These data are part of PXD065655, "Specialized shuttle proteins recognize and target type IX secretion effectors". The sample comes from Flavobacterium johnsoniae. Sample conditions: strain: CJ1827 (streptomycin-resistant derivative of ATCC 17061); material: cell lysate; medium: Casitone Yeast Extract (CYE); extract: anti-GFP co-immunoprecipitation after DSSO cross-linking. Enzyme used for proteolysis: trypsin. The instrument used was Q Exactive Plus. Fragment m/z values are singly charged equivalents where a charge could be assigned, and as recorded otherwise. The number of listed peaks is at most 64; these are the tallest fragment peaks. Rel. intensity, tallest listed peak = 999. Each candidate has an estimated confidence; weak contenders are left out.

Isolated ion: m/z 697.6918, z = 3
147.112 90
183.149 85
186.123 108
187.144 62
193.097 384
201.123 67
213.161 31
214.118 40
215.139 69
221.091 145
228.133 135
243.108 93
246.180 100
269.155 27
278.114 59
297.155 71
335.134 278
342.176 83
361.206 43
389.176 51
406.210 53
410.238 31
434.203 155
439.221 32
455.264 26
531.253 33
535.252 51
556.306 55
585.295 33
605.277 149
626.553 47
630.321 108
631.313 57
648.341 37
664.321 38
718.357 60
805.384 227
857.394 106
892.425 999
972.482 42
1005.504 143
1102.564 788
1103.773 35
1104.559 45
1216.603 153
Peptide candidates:
1. GYNVTIVQNPLSSLEDDVK [99%]
Calculated monoisotopic mass: 2090.0532 Da
Backbone bonds with an ion: 15 of 18
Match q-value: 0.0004
Observed mass: 2090.054 Da
Peaks accounted for:
y8	892.425
y10	1102.564
a2	193.097
b3	335.134
y7	805.384
b4	434.203
y11	1216.603
y5	605.277
b2	221.091
y9	1005.504
internal VQ	228.133
internal NV-CO	186.123
b6-H2O	630.321
y2	246.180
internal QN	243.108
y1	147.112
internal VQN	342.176
internal TI	215.139
internal VT	201.123
internal TI-CO	187.144
y6	718.357
internal YN	278.114
b6-NH3	631.313
a4	406.210
b5	535.252
y3	361.206
b9-NH3	972.482
internal NV	214.118
y12-NH3^2+	664.321
b6	648.341
internal IV	213.161